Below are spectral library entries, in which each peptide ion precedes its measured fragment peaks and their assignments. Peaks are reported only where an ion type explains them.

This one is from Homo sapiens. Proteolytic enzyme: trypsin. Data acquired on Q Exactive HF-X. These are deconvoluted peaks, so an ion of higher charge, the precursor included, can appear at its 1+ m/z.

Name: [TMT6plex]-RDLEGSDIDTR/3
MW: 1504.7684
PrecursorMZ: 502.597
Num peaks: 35
102.06 8 imm. E
112.09 4 imm. R-NH3
158.09 8 y1-NH3
175.12 21 y1
193.64 3 b1²⁺
201.12 4 int DL-CO
203.07 2 int SD
229.12 2 int DL
230.17 19 tag ion
258.16 2 y2-H2O
259.14 8 y2-NH3
276.17 100 y2
391.19 4 y3
484.27 17 b2-NH3
504.28 6 y4
597.36 9 b3-NH3
614.38 2 b3
619.31 3 y5
706.34 2 y6
715.43 9 a4
726.40 4 b4-NH3
743.43 8 b4
763.36 5 y7
783.42 3 b5-NH3
800.45 3 b5
859.49 5 a6
869.47 2 b6-H2O
887.48 4 b6
984.50 6 b7-H2O
985.48 4 b7-NH3
1002.51 80 b7
1087.59 2 a8
1115.59 3 b8
1212.61 2 b9-H2O
1230.62 30 b9
Estimated confidence: 0.99